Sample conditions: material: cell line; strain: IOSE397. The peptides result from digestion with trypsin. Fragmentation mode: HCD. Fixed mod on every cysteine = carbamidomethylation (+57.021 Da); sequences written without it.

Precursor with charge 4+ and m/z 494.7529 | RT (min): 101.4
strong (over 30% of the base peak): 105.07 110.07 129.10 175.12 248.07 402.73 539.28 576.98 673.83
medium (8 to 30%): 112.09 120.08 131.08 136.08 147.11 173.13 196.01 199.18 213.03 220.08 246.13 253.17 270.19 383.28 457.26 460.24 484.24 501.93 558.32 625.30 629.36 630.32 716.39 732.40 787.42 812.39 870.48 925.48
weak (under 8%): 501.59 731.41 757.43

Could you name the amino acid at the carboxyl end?
R = arginine.

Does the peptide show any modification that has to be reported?
No, none to report.

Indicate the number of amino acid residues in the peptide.
Its length is 18 residues.

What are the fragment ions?
175.12 (y1+ +R) | 402.73 (y7++) | 460.24 (y8++ +D) | 625.30 (y12++) | 673.83 (y13++ +P) | 501.59 (y14+++ +R) | 539.28 (y15+++ +L) | 576.98 (y16+++ +I) | 630.32 (y17+++ +C) | 248.07 (b2+ +SC) | 558.32 (y4-NH3+) | 629.36 (y5-NH3+) | 716.39 (y6-NH3+) | 787.42 (y7-NH3+) | 220.08 (a2+) | 270.19 (int LR) | 383.28 (int ILR) | 112.09 (immonium R-NH3) | 501.93 (y14+++ isotope)

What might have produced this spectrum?
* SCILRPGGSEDASAMLRR (99%)

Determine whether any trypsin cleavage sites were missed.
The peptide has 1, after R17.